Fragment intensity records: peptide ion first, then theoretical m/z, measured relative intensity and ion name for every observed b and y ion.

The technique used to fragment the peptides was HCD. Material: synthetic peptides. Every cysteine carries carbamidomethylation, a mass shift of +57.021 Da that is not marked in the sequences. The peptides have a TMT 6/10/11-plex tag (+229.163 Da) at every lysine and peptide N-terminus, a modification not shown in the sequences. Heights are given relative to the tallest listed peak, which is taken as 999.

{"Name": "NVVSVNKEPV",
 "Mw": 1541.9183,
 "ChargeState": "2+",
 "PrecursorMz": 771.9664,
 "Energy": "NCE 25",
 "peaks": {"215.139": [40, "y2"], "344.213": [110, "b1"], "443.282": [180, "b2"], "542.350": [150, "b3"], "600.379": [120, "b7++"], "629.382": [40, "b4"], "664.901": [999, "b8++"], "701.440": [30, "y4"], "713.427": [50, "b9++"], "728.450": [60, "b5"], "815.482": [80, "y5"], "842.493": [30, "b6"], "914.551": [30, "y6"], "1001.583": [100, "y7"], "1100.651": [80, "y8"], "1199.751": [30, "b7"], "1328.794": [10, "b8"]}}

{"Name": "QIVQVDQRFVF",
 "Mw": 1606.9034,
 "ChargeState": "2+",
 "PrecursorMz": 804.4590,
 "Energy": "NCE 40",
 "peaks": {"166.086": [20, "y1"], "265.155": [30, "y2"], "358.229": [999, "b1"], "471.313": [579, "b2"], "568.324": [70, "y4"], "570.381": [480, "b3"], "598.851": [150, "b8++"], "672.385": [40, "b9++"], "696.383": [969, "y5"], "698.440": [440, "b4"], "797.508": [130, "b5"], "811.410": [30, "y6"], "910.478": [40, "y7"], "912.535": [310, "b6"], "1038.537": [50, "y8"], "1040.594": [50, "b7"], "1137.605": [80, "y9"], "1250.689": [60, "y10"]}}

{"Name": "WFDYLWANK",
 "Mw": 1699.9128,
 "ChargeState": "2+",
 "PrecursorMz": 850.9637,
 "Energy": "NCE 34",
 "peaks": {"376.276": [290, "y1"], "416.250": [420, "b1"], "490.319": [350, "y2"], "561.356": [450, "y3"], "563.318": [170, "b2"], "678.345": [999, "b3"], "747.435": [500, "y4"], "841.408": [390, "b4"], "860.519": [230, "y5"], "954.492": [380, "b5"], "1023.582": [490, "y6"], "1138.609": [150, "y7"], "1140.572": [150, "b6"], "1211.609": [110, "b7"], "1285.678": [210, "y8"], "1325.652": [50, "b8"]}}